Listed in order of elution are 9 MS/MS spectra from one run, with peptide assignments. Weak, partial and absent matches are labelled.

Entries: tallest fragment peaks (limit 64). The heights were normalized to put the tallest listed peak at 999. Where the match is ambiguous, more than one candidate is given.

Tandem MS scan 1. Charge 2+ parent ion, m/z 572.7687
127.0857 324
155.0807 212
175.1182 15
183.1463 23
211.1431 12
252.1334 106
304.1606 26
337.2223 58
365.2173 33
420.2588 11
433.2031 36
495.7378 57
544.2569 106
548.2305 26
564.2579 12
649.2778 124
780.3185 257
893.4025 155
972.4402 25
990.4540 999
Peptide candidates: {"GPPIMTDEER": 0.99}
Calculated mass: 1143.5230 Da
Matched intensity: 97%
Fragment matches:
990.4540: y(8)
127.0857: a(2)
780.3185: y(6)
155.0807: b(2)
893.4025: y(7)
649.2778: y(5)
544.2569: y(9)++
252.1334: b(3)
337.2223: a(4)
433.2031: y(3)
365.2173: b(4)
548.2305: y(4)
304.1606: y(2)
972.4402: y(8)-H2O
175.1182: y(1)
564.2579: p-NH3++
211.1431: PI internal

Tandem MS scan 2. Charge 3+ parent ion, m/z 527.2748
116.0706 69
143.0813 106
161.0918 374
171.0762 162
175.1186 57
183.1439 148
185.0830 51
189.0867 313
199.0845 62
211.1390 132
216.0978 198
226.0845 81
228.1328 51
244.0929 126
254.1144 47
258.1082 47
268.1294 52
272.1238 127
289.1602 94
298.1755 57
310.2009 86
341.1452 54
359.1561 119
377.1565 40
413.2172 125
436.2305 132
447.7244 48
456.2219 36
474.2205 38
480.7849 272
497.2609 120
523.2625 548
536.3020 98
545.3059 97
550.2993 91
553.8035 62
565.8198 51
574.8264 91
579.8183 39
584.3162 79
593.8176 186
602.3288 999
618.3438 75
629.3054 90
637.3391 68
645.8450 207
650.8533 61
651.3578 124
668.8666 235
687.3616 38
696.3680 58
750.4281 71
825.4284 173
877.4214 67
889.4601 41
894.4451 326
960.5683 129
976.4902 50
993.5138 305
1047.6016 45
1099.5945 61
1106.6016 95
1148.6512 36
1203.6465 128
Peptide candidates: {"TSSTPLMQKSKEDK": 0.85, "other": 0.15}
Calculated mass: 1578.7923 Da
Matched intensity: 38%
Fragment matches:
602.3288: y(10)++
161.0918: a(2)
189.0867: b(2)
993.5138: y(8)
593.8176: y(10)-NH3++
171.0762: b(2)-H2O
1203.6465: y(10)
497.2609: y(8)++
359.1561: b(4)-H2O
1106.6016: y(9)
553.8035: y(9)++
696.3680: y(12)++
976.4902: y(8)-NH3
258.1082: b(3)-H2O
474.2205: b(5)
687.3616: y(12)-H2O++

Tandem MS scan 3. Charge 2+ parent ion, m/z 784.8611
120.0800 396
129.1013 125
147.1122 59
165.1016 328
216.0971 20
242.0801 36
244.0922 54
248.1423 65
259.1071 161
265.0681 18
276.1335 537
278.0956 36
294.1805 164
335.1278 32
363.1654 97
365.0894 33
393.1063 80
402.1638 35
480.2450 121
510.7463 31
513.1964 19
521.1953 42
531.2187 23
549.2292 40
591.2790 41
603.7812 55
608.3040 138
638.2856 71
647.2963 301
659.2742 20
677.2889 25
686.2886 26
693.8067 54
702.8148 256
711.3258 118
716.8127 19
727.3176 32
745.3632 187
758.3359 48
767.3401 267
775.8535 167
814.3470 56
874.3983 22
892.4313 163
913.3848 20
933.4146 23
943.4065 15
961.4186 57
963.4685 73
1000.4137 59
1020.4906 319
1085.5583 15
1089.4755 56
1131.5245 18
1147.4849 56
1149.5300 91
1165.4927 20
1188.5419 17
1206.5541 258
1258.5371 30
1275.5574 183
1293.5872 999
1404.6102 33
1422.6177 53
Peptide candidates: {"FQSGEGAFHQGEFK": 0.99}
Calculated mass: 1567.7056 Da
Matched intensity: 73%
Fragment matches:
1293.5872: y(12)
276.1335: b(2)
120.0800: imm. F
1020.4906: y(9)
647.2963: y(12)++
1206.5541: y(11)
745.3632: y(6)
775.8535: p-H2O++
294.1805: y(2)
892.4313: y(7)
259.1071: b(2)-NH3
608.3040: y(5)
129.1013: y(1)-H2O
480.2450: y(4)
711.3258: y(13)++
363.1654: b(3)
1149.5300: y(10)
963.4685: y(8)
248.1423: a(2)
147.1122: y(1)
961.4186: b(9)
1089.4755: b(10)
603.7812: y(11)++
244.0922: GEG internal
1422.6177: b(13)
591.2790: y(5)-NH3
549.2292: b(5)
402.1638: QSGE internal
510.7463: y(9)++
677.2889: b(7)
531.2187: b(5)-H2O
216.0971: QS internal
659.2742: b(7)-H2O
1131.5245: y(10)-H2O
1188.5419: y(11)-H2O
943.4065: b(9)-H2O

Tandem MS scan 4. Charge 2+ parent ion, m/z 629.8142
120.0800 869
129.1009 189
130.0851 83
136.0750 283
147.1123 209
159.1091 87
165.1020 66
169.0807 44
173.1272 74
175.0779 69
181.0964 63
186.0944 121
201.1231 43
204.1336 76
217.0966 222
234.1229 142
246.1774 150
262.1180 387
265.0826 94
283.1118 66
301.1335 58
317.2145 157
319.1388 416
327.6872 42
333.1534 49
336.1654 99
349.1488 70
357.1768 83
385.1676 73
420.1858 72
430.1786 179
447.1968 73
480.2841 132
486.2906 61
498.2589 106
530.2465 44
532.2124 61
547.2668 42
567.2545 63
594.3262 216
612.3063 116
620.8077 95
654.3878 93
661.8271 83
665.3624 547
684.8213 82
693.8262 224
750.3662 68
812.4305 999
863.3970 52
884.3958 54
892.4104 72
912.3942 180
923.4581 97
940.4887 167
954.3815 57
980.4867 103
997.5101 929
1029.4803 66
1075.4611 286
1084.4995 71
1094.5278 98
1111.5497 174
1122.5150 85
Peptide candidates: {"FNGQFANYAVK": 0.99}
Calculated mass: 1257.6142 Da
Matched intensity: 68%
Fragment matches:
812.4305: y(7)
997.5101: y(9)
120.0800: imm. F
665.3624: y(6)
319.1388: b(3)
262.1180: b(2)
136.0750: imm. Y
594.3262: y(5)
147.1123: y(1)
129.1009: y(1)-H2O
430.1786: b(4)-NH3
1111.5497: y(10)
940.4887: y(8)
317.2145: y(3)
246.1774: y(2)
234.1229: a(2)
480.2841: y(4)
980.4867: y(9)-NH3
1094.5278: y(10)-NH3
923.4581: y(8)-NH3
620.8077: p-H2O++
130.0851: y(1)-NH3
447.1968: b(4)
420.1858: ANYA internal
349.1488: ANY internal
301.1335: b(3)-H2O
333.1534: GQF internal

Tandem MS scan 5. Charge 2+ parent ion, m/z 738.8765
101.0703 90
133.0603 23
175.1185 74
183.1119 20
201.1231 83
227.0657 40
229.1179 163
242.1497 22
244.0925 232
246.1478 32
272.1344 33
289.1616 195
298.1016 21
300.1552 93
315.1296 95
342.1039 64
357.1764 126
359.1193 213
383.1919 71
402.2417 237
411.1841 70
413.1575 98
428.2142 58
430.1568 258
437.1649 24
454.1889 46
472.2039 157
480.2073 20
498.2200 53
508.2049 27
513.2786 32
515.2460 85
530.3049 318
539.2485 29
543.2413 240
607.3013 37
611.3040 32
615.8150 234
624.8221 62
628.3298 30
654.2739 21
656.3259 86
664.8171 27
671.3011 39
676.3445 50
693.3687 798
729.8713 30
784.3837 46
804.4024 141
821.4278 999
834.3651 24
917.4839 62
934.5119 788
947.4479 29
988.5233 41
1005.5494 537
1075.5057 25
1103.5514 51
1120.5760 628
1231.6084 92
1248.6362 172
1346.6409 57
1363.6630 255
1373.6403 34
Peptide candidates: {"IDQDALQYQLNR": 0.99}
Calculated mass: 1475.7369 Da
Matched intensity: 91%
Fragment matches:
821.4278: y(6)
693.3687: y(5)
934.5119: y(7)
1120.5760: y(9)
1005.5494: y(8)
530.3049: y(4)
430.1568: DQDA internal
1363.6630: y(11)
543.2413: b(5)
402.2417: y(3)
615.8150: y(10)-H2O++
244.0925: DQ internal
359.1193: DQD internal
289.1616: y(2)
1248.6362: y(10)
229.1179: b(2)
472.2039: b(4)
804.4024: y(6)-NH3
357.1764: b(3)
315.1296: QDA internal
300.1552: DAL internal
1231.6084: y(10)-NH3
101.0703: imm. Q
656.3259: b(6)
515.2460: a(5)
201.1231: a(2)
175.1185: y(1)
624.8221: y(10)++
917.4839: y(7)-NH3
428.2142: QDAL internal
1346.6409: y(11)-NH3
1103.5514: y(9)-NH3
676.3445: y(5)-NH3
784.3837: b(7)
454.1889: b(4)-H2O
988.5233: y(8)-NH3
272.1344: y(2)-NH3
513.2786: y(4)-NH3
628.3298: a(6)
729.8713: p-H2O++
947.4479: b(8)
1075.5057: b(9)
242.1497: LQ internal

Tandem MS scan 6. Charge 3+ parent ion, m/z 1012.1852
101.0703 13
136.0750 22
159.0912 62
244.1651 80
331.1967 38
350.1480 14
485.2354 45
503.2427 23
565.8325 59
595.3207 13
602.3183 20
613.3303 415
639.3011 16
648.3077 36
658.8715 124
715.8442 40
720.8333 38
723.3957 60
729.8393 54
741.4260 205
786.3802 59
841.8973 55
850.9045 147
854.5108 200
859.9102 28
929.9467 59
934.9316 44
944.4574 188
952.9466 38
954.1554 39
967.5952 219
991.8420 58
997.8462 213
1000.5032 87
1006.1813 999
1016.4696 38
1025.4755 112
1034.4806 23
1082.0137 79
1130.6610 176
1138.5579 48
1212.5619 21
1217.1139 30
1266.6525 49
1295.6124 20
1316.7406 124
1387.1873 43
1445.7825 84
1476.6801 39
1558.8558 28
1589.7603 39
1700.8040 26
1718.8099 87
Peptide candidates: {"FDVFEKQVLPLVEC(+45.99)NQNLIQQNELK": 0.90}
Calculated mass: 3033.5304 Da
Matched intensity: 48%
Fragment matches:
1006.1813: p-H2O+++
613.3303: y(5)-H2O
850.9045: y(14)-H2O++
658.8715: b(11)++
1316.7406: b(11)
1025.4755: b(17)++
1718.8099: y(14)
1082.0137: b(18)++
1266.6525: b(21)++
1138.5579: b(19)++
485.2354: QNEL internal
1016.4696: b(17)-H2O++
859.9102: y(14)++
1700.8040: y(14)-H2O
602.3183: b(10)++
101.0703: imm. Q

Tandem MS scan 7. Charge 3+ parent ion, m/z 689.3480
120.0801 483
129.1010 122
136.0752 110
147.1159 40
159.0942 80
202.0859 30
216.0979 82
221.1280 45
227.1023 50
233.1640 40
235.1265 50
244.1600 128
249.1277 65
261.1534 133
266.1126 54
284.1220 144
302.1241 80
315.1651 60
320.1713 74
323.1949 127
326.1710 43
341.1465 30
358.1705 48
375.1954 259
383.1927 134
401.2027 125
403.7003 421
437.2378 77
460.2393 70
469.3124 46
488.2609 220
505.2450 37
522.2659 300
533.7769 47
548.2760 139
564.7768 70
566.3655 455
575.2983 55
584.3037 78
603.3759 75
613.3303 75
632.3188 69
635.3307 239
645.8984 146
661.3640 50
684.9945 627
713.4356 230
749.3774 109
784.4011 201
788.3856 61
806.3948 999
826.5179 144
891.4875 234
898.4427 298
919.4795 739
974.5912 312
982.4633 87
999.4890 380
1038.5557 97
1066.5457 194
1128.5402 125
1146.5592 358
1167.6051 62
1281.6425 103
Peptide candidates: {"RYPAFNGLFTNVYFNNK as its M+1 isotope": 0.90}
Calculated mass: 2064.0217 Da
Matched intensity: 66%
Fragment matches:
806.3948: b(7)
919.4795: b(8)
120.0801: imm. F
403.7003: b(7)++
999.4890: y(8)
1146.5592: y(9)
522.2659: y(4)
898.4427: y(7)
375.1954: y(3)
635.3307: b(5)
891.4875: a(8)
488.2609: b(4)
784.4011: y(6)
1066.5457: b(9)
261.1534: y(2)
1128.5402: y(9)-H2O
129.1010: y(1)-H2O
136.0752: imm. Y
749.3774: b(6)
1281.6425: b(11)
1038.5557: a(9)
982.4633: y(8)-NH3
216.0979: TN internal
584.3037: b(10)++
320.1713: b(2)
564.7768: y(9)-H2O++
460.2393: b(8)++
632.3188: b(11)-H2O++
1167.6051: b(10)
788.3856: b(7)-H2O
315.1651: TNV internal
575.2983: b(10)-H2O++
358.1705: y(3)-NH3
533.7769: b(9)++
505.2450: y(4)-NH3

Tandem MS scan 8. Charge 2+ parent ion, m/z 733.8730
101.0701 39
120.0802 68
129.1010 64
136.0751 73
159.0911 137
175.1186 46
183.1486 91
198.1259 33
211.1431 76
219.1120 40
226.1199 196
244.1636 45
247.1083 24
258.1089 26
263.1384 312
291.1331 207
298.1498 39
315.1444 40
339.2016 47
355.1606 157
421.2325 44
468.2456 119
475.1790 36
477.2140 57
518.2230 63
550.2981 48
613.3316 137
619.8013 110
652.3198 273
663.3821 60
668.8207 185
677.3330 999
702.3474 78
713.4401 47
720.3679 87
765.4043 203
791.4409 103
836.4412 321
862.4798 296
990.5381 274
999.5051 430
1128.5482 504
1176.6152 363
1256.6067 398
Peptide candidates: {"LPQEYALSGWFR": 0.50, "LPQEYAISGWFR": 0.50}
Leucine and isoleucine cannot be told apart here.
Fragment matches under the best match:
677.3330: y(11)++
1128.5482: y(9)
999.5051: y(8)
1256.6067: y(10)
836.4412: y(7)
652.3198: y(5)
765.4043: y(6)
226.1199: PQ internal
668.8207: y(11)-NH3++
355.1606: PQE internal
159.0911: imm. W
468.2456: b(4)
619.8013: y(10)-H2O++
183.1486: a(2)
702.3474: b(6)
211.1431: b(2)
136.0751: imm. Y
120.0802: imm. F
518.2230: PQEY internal
339.2016: b(3)
175.1186: y(1)
101.0701: imm. Q
258.1089: QE internal

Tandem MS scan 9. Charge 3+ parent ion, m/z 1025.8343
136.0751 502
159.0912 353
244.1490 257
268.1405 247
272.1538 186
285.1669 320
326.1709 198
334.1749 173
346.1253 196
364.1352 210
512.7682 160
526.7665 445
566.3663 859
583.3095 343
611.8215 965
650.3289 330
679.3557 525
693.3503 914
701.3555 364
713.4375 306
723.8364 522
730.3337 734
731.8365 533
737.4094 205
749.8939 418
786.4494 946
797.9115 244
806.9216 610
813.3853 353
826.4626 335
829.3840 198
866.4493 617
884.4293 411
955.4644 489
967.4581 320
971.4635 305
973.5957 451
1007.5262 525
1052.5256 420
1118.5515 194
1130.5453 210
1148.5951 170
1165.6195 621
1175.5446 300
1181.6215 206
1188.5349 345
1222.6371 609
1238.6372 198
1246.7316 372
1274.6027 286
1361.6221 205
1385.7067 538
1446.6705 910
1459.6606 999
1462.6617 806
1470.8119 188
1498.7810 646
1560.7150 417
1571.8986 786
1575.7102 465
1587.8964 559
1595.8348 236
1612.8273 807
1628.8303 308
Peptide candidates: {"QRPGQGLEWIGMTHPNSGSTNYNQKFK": 0.55, "other": 0.45}
Fragment matches:
611.8215: b(11)++
1165.6195: b(10)
866.4493: b(8)
1222.6371: b(11)
136.0751: imm. Y
526.7665: b(9)++
1052.5256: b(9)
159.0912: imm. W
583.3095: b(10)++
285.1669: b(2)
268.1405: b(2)-NH3
737.4094: b(7)
1148.5951: b(10)-NH3
512.7682: y(8)-H2O++

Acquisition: Digestion protease: trypsin. Spectrometer: LTQ Orbitrap Elite.